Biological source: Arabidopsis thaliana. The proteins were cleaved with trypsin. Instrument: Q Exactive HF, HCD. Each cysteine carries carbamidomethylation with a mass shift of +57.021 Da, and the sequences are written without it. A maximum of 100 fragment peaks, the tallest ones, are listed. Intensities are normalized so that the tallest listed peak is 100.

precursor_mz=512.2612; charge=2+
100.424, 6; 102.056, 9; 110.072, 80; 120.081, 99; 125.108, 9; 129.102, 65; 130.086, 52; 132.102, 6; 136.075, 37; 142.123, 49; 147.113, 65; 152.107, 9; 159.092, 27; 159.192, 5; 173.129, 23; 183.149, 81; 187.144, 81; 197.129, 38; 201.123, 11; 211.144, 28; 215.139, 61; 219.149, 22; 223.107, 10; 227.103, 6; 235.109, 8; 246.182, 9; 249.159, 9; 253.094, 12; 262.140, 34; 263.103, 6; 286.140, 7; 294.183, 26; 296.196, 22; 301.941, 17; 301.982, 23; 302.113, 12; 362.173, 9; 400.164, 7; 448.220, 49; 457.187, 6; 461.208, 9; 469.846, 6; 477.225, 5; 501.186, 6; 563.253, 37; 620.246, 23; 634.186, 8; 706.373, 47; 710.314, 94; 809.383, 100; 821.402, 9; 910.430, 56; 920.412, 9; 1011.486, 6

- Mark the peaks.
  y_1 147.113, y_2 262.140, y_3 448.220, y_5 710.314, y_6 809.383, y_7 910.430, b_2 215.139, y_1-H2O 129.102, y_1-NH3 130.086, b_2-H2O 197.129, b_3-H2O 296.196, a_2 187.144, internal TV-CO 173.129, internal TV 201.123, internal FD-CO 235.109, internal FD 263.103, internal DW 302.113, internal VFD 362.173, imm. F 120.081, imm. W 159.092

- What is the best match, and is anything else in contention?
  LTVFDWDK
Certainty: 99%

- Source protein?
  Protein C2-DOMAIN ABA-RELATED 10 (CAR10, Q9ZVF1), residues 70 to 77.

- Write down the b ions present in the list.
  b2.

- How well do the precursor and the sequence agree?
  That is an error of +0.5 ppm, since the calculated m/z is 512.2609.

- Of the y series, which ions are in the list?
  y1, y2, y3, y5, y6 and y7.